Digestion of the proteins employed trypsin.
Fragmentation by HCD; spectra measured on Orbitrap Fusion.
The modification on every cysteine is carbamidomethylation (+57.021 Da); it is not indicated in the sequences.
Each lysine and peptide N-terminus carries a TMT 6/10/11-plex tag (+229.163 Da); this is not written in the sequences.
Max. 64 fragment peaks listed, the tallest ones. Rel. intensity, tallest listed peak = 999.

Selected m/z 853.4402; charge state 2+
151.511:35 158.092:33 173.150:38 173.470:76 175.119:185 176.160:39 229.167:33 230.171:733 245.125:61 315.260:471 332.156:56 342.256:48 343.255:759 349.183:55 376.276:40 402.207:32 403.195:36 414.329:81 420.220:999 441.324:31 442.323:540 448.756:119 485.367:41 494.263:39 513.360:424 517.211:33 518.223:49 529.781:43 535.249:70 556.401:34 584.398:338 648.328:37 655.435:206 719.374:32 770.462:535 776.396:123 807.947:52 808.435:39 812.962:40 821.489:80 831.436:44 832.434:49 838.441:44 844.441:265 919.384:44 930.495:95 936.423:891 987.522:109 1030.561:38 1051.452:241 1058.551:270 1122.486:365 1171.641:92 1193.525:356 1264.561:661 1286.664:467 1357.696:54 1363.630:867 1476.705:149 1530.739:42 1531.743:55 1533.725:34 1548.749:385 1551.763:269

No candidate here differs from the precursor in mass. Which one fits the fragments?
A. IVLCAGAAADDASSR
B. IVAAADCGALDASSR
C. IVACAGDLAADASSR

Choose B, IVAAADCGALDASSR. Count the b and y ions that match: 12 for A, 25 for B and 14 for C.

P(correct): 0.99
Ion assignments: y1-NH3+ at 158.092; y1+ at 175.119; cleaved tag at 230.171; y2-NH3+ at 245.125; a1+ at 315.260; y3-NH3+ at 332.156; b1+ at 343.255; y3+ at 349.183; y4-H2O+ at 402.207; y4-NH3+ at 403.195; a2+ at 414.329; y4+ at 420.220; b2+ at 442.323; a3+ at 485.367; b3+ at 513.360; y5-NH3+ at 518.223; y5+ at 535.249; a4+ at 556.401; b4+ at 584.398; y6+ at 648.328; b5+ at 655.435; y7+ at 719.374; b6+ at 770.462; y8+ at 776.396; prec-H2O++ at 844.441; b7+ at 930.495; y9+ at 936.423; b8+ at 987.522; a9+ at 1030.561; y10+ at 1051.452; b9+ at 1058.551; y11+ at 1122.486; b10+ at 1171.641; y12+ at 1193.525; y13+ at 1264.561; b11+ at 1286.664; b12+ at 1357.696; y14+ at 1363.630